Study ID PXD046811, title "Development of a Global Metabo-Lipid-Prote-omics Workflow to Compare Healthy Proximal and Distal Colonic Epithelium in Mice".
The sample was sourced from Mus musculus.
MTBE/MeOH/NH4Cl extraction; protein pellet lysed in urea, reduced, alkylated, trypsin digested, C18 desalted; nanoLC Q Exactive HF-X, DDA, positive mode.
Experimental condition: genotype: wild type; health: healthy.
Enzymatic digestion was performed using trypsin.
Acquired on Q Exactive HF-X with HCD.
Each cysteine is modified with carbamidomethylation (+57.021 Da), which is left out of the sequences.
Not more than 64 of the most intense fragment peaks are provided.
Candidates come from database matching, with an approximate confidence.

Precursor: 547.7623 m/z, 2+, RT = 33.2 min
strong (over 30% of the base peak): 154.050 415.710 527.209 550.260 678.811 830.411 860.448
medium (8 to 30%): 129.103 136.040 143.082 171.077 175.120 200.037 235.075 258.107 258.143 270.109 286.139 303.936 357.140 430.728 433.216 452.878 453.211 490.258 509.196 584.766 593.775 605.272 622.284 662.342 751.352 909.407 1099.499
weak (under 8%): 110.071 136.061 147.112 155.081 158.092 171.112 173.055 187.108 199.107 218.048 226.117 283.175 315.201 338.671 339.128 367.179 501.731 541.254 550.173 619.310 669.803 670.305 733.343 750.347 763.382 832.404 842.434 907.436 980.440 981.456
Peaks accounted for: 175.120 y1, 662.342 y6, 763.382 y7, 860.448 y8, 430.728 y8^2, 235.075 b2, 158.092 y1-17, 842.434 y8-18, 171.077 b2-64
First choice: SM[Oxidation]PTSTALDR
P(correct): 0.90
PTMs: oxidation on M2; Molecular formula: C43H75N13O18S; Calculated mass: 1093.5074 Da; Mass error: +2.4 ppm; Bond coverage: 4 of 9; Source protein: Phosphoglucomutase-like protein 5 (Pgm5, Q8BZF8); Measured neutral mass: 1093.510 Da; Stretches of unproven order: S1-M2, S5-D9